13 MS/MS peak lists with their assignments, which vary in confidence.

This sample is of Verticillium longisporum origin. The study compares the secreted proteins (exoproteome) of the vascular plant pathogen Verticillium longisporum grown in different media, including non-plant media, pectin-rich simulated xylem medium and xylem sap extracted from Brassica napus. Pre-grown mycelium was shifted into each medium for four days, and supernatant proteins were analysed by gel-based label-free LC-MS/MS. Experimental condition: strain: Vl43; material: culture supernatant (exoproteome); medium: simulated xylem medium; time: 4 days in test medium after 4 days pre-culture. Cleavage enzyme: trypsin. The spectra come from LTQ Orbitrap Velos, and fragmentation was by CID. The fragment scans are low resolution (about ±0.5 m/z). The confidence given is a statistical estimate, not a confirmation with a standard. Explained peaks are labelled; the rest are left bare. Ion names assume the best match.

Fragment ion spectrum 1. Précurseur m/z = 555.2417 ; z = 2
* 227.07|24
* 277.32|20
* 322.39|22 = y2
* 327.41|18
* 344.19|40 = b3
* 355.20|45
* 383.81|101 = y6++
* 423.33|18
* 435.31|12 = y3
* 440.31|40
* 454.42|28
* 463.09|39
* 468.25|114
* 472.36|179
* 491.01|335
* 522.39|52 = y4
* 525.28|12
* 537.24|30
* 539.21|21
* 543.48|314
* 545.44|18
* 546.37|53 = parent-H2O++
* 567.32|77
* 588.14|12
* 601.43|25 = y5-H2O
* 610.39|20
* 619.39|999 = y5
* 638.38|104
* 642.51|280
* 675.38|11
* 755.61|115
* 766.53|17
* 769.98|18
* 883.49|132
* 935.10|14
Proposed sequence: C(+39.99)AEFPSLM(+15.99)R
Match confidence: 65%

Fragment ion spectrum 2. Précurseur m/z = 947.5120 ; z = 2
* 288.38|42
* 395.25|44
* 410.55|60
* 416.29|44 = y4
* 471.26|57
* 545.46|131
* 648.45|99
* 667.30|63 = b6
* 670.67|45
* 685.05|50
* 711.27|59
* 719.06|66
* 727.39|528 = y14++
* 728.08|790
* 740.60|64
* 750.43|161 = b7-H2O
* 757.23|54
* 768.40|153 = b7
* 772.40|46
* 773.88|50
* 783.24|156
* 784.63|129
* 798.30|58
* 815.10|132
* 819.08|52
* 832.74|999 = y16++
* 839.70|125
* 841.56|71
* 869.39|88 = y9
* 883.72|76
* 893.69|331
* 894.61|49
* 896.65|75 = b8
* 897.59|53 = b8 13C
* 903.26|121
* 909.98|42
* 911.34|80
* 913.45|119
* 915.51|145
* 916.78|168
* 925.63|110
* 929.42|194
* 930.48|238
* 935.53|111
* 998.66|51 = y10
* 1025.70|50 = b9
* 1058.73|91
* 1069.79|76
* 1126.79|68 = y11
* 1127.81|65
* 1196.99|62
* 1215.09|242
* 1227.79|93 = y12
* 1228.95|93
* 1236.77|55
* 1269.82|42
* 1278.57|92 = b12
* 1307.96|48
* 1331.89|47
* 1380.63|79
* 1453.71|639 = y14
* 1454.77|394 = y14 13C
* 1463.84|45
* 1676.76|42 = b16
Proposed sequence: SE(+14.02)PIPETQEGPVTVVVAK
Match confidence: 85%
Calculated monoisotopic mass: 1893.0095 Da; Precursor mass error: -0.0 ppm; Protein: Protein disulfide-isomerase (HYQ45_018045, A0A8I3AHZ3)

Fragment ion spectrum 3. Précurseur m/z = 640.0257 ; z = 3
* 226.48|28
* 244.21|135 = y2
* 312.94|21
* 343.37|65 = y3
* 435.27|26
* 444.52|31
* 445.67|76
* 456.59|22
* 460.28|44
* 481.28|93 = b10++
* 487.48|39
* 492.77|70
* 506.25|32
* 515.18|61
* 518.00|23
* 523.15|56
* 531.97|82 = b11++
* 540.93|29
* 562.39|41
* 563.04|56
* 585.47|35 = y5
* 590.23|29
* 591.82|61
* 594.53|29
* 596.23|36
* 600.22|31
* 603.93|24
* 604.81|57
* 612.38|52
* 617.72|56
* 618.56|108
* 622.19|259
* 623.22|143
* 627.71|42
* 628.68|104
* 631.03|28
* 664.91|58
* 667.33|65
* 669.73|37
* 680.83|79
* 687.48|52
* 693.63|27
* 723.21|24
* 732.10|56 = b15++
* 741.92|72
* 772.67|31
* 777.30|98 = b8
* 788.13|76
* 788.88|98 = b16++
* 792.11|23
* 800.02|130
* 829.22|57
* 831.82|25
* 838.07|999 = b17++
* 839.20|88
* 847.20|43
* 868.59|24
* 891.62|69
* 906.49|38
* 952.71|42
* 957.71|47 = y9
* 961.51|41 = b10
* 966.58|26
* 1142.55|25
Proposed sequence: (+27.99)-AAAHVISVLATDGVELVPK
Match confidence: 75%

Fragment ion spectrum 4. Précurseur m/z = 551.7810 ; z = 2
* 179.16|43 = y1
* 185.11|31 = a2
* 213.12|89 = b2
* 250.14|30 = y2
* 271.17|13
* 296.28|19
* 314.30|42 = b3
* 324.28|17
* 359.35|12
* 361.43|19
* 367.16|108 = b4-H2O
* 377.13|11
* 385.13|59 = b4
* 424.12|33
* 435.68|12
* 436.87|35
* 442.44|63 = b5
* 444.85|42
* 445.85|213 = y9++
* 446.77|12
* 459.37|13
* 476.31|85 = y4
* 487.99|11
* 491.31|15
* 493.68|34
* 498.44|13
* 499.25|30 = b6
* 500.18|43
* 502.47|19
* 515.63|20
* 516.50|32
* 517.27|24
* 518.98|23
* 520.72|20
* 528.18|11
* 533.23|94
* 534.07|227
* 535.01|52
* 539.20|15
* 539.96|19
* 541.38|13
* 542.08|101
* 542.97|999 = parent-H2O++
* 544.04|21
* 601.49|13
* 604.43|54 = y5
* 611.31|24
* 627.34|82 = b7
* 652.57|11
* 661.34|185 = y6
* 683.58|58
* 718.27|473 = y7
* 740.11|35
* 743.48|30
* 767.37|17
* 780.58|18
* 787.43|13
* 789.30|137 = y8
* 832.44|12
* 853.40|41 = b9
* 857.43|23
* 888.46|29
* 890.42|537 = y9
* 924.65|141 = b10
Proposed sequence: VITAGGKPEAC(+57.02)
Match confidence: 99%
Calculated monoisotopic mass: 1101.5488 Da; Precursor mass error: -1.3 ppm

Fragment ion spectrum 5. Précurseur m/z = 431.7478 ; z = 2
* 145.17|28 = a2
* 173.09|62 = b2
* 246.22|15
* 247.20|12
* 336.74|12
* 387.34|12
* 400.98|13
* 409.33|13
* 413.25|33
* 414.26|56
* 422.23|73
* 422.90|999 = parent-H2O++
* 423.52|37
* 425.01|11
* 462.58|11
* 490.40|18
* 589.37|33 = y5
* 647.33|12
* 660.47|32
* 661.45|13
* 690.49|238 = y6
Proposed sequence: TATVE(+14.02)LSK
Match confidence: 35%

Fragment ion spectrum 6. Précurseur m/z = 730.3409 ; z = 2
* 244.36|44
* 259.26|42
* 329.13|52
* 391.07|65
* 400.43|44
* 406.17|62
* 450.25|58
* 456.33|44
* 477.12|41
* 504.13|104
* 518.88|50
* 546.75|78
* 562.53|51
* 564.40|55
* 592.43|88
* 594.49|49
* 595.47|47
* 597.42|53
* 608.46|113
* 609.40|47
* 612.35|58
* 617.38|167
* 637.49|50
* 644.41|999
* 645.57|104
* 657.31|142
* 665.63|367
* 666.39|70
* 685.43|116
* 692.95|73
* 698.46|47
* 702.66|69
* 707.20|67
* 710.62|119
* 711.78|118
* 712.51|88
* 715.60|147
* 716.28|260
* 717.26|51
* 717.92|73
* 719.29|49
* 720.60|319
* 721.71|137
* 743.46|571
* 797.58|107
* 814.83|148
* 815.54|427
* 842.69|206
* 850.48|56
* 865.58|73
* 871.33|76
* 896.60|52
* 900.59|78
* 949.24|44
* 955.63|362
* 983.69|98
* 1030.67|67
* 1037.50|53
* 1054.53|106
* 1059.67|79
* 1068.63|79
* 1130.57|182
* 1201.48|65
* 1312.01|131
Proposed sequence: no reliable match

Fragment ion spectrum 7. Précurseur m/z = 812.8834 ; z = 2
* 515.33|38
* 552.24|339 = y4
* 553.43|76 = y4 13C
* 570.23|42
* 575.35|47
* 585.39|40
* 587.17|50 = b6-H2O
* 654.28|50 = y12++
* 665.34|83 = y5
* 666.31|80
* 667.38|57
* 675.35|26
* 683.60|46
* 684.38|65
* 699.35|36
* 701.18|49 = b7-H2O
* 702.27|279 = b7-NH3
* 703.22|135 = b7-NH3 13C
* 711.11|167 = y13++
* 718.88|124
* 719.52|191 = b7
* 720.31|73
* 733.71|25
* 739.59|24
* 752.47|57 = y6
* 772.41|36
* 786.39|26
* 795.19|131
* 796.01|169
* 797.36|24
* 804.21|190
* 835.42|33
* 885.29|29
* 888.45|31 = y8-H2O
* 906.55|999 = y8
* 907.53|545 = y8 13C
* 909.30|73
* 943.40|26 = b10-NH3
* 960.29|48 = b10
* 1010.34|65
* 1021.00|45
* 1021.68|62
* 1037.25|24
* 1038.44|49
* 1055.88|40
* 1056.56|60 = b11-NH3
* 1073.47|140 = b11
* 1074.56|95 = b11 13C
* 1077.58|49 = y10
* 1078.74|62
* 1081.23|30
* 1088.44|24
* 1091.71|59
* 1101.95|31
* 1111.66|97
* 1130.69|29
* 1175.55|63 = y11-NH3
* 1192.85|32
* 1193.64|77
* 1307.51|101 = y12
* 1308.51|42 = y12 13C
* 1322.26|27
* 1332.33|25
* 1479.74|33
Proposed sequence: GFIDN(+0.98)GNPGSITFER
Match confidence: 80%
Alternatives: GFIDNGN(+0.98)PGSITFER (20%)
Same sequence; the site is what is uncertain.

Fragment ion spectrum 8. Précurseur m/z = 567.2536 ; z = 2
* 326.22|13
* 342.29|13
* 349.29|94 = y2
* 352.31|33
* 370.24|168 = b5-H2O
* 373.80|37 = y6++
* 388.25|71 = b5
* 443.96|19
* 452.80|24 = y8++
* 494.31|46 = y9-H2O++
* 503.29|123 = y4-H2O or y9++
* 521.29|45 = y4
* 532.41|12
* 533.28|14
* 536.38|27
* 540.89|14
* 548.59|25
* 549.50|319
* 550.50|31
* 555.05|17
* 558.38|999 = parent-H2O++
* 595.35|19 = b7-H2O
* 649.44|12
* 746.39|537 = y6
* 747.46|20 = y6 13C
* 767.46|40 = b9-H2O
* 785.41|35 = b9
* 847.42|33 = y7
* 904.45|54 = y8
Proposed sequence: GATGTPQGDC(+71.04)R
Match confidence: 75%

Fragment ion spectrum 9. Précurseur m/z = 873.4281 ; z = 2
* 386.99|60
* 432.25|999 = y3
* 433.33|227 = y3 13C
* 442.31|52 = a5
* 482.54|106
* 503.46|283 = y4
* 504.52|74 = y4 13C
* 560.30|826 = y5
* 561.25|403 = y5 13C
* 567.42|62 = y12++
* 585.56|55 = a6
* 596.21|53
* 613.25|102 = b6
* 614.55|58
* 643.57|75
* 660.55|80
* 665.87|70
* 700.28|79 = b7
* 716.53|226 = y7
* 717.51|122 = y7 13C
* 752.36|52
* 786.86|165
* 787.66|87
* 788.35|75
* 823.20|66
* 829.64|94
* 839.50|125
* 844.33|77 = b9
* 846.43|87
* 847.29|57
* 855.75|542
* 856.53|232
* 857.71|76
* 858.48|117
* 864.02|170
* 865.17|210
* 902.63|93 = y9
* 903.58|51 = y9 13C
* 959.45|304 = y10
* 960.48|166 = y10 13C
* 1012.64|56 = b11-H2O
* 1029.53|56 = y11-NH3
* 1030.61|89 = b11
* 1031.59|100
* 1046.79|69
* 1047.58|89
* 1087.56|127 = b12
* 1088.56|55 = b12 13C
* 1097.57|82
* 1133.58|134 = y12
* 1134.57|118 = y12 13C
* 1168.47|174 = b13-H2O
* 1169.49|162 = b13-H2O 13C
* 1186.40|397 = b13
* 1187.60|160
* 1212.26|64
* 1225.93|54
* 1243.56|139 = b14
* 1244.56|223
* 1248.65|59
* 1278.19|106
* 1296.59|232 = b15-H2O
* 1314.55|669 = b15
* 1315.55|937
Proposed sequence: GVTVLE(+14.02)SSGDAGVGAPC(+57.02)R
Match confidence: 55%

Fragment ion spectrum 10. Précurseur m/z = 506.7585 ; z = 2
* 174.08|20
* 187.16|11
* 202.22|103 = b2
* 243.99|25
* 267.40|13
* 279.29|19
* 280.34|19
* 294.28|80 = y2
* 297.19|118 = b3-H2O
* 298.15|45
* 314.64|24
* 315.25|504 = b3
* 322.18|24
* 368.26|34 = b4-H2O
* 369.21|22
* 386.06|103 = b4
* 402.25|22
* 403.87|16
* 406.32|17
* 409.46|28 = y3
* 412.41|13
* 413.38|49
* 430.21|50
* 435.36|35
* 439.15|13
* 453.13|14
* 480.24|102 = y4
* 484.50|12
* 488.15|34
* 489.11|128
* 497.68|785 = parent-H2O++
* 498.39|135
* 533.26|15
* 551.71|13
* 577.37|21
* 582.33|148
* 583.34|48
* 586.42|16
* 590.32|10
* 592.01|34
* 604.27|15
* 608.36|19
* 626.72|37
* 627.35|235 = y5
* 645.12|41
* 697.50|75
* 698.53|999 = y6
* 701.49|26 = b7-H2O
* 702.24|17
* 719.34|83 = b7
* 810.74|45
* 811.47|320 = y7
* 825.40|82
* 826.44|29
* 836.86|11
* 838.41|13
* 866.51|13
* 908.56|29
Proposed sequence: NSIAFAN(+0.98)FK
Match confidence: 99%
Calculated monoisotopic mass: 1011.5025 Da; Precursor mass error: -0.1 ppm

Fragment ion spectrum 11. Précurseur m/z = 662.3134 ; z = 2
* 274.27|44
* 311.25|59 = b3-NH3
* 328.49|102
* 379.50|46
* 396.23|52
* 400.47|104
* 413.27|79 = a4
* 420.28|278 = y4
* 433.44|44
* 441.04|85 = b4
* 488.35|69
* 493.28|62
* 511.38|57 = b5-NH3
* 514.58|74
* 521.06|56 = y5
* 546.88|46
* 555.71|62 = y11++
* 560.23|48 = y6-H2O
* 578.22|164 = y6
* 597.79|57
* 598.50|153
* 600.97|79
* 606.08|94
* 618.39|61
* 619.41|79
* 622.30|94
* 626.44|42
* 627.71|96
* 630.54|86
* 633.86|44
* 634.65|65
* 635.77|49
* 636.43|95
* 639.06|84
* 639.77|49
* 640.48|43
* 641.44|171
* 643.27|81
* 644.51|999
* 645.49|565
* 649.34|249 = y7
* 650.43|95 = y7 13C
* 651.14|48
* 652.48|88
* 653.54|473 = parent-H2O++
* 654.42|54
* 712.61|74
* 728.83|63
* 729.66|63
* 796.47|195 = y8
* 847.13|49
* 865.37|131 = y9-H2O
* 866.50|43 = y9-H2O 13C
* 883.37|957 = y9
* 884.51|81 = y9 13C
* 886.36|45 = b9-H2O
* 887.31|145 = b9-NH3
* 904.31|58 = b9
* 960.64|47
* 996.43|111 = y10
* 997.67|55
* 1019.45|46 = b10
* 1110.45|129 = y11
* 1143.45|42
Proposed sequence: VNNLSM(+15.99)AGTN(+0.98)GTK
Match confidence: 98%
Calculated monoisotopic mass: 1322.6136 Da; Precursor mass error: -1.0 ppm

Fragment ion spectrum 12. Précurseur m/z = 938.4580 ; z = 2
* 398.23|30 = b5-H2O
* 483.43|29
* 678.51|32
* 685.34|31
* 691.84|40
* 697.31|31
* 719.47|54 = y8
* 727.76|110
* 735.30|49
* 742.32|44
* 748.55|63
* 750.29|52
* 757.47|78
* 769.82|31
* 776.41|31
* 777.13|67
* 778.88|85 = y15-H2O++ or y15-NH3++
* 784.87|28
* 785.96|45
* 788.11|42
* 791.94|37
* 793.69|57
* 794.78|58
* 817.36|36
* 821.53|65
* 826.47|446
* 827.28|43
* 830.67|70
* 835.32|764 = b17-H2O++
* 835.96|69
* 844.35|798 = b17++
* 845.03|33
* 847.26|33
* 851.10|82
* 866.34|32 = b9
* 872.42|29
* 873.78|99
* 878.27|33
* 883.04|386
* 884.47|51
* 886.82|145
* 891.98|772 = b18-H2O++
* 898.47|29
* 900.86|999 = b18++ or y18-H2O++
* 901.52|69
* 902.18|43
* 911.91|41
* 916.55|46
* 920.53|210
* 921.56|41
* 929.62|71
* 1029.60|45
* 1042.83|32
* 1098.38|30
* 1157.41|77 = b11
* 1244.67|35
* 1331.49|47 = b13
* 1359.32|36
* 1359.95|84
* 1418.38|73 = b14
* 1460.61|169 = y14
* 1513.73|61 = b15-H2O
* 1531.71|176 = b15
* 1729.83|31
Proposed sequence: GSASITPHDQYSSSIGVLG
Match confidence: 98%
Calculated monoisotopic mass: 1874.9010 Da; Precursor mass error: +0.2 ppm

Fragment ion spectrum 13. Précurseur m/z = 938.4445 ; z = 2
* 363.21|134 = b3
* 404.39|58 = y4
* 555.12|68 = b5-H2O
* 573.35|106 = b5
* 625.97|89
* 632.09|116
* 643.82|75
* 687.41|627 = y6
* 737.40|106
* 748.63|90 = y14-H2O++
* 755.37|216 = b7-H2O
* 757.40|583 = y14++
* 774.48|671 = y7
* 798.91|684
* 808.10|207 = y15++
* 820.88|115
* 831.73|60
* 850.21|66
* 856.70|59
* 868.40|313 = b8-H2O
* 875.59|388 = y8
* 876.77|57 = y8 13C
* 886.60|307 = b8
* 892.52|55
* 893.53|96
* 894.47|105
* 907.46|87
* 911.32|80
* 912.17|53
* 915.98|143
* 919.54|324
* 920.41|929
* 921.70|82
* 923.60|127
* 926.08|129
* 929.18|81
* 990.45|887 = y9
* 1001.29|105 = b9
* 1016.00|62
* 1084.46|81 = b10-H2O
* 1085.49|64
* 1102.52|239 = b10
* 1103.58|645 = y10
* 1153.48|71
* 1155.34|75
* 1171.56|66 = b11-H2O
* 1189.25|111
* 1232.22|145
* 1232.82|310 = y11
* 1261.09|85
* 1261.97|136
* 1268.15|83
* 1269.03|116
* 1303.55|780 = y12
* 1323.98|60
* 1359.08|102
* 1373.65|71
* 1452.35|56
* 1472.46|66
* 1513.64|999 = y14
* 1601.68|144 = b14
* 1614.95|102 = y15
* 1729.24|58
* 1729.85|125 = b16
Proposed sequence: C(+71.04)STPIAEIDTSPWEGAK
Match confidence: 75%